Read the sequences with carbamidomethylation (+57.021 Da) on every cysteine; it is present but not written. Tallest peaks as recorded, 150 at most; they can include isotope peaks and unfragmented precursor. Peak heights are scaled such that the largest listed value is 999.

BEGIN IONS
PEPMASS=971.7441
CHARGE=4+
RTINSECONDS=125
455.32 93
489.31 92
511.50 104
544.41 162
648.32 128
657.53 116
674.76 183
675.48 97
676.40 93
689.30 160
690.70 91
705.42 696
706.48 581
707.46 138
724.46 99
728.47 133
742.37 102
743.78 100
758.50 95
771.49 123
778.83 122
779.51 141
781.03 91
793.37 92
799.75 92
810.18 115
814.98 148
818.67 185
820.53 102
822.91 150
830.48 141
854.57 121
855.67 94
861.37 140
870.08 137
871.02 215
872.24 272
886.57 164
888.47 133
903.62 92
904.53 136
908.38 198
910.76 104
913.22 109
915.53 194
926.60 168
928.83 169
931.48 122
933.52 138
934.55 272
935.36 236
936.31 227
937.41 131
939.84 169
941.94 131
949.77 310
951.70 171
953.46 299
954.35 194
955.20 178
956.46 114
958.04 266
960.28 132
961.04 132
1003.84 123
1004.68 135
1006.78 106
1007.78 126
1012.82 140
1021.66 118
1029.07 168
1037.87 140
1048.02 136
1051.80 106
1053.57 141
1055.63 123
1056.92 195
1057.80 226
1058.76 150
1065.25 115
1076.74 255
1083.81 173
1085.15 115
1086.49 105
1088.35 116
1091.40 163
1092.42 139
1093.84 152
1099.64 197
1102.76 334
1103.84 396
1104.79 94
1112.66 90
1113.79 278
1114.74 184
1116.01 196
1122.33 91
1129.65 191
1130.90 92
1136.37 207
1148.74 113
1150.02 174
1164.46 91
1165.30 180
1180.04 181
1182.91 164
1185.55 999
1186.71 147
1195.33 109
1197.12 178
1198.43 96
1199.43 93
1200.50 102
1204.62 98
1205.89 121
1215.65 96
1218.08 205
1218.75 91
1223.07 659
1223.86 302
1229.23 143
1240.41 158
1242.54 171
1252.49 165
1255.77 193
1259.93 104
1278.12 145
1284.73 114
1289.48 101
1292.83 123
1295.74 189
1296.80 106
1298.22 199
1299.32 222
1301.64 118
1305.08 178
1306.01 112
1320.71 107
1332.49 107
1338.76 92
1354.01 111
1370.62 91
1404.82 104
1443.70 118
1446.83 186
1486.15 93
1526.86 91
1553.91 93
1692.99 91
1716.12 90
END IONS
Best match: AVIVLDENDNVIFSQLVDEITHEPDYDAALNVLKA with an M+1 precursor, moderate
Labelled peaks: 544.41 (y5); 657.53 (y6); 705.42 (y19+++); 728.47 (y7); 854.57 (b8); 949.77 (y17++); 1007.78 (y18++); 1113.79 (y20++); 1295.74 (b12); 1296.80 (b12 isotope)

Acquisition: The digestion used trypsin. Measured on LTQ Orbitrap Velos. Low-resolution MS/MS; allow 0.5 m/z on fragment masses.